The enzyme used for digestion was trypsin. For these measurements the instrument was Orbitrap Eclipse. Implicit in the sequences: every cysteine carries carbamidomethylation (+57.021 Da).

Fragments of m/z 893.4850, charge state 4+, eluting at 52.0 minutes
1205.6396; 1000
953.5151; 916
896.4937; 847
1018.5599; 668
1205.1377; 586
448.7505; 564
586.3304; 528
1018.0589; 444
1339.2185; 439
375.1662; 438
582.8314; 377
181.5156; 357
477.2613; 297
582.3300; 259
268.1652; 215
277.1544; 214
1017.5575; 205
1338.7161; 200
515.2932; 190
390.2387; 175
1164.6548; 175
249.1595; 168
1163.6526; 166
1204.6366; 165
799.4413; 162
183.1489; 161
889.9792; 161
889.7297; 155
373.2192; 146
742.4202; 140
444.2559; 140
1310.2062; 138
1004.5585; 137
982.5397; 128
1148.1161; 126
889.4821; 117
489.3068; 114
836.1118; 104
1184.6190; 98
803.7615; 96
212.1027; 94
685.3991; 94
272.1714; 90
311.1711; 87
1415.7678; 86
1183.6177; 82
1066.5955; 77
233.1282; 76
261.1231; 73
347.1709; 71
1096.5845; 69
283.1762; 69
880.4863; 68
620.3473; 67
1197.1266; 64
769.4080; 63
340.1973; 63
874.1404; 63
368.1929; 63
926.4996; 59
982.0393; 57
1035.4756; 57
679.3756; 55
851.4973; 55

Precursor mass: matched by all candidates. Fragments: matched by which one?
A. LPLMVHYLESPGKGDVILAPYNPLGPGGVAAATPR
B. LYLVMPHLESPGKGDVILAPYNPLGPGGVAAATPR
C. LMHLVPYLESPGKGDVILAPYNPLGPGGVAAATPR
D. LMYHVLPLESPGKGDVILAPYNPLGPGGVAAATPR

Choose B, LYLVMPHLESPGKGDVILAPYNPLGPGGVAAATPR. Count the b and y ions that match: 21 for A, 25 for B, 21 for C and 21 for D.

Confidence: confident
Fragment assignments: 953.5151: y11 | 896.4937: y10 | 1018.5599: b19(2+) 2nd isotope | 448.7505: y10(2+) | 586.3304: y6 | 1018.0589: b19(2+) isotope | 375.1662: int(PYN) | 477.2613: y11(2+) | 582.3300: y13(2+) | 268.1652: int(PLG) | 277.1544: b2 | 1017.5575: b19(2+) | 515.2932: y5 | 390.2387: b3 | 1164.6548: y13 isotope | 249.1595: a2 | 1163.6526: y13 | 1204.6366: b22(2+) | 799.4413: y9 | 373.2192: y3 | 742.4202: y8 | 444.2559: y4 | 982.5397: b18(2+) isotope | 489.3068: b4 | 1184.6190: b10 isotope | 212.1027: int(NP) | 685.3991: y7 | 272.1714: y2 | 311.1711: int(PGGV) | 1183.6177: b10 | 1066.5955: y12 | 233.1282: int(PY-CO) | 261.1231: int(PY) | 1096.5845: b9 | 283.1762: int(PGK) | 620.3473: b5 | 769.4080: y16(2+) | 340.1973: int(PGKG) | 982.0393: b18(2+)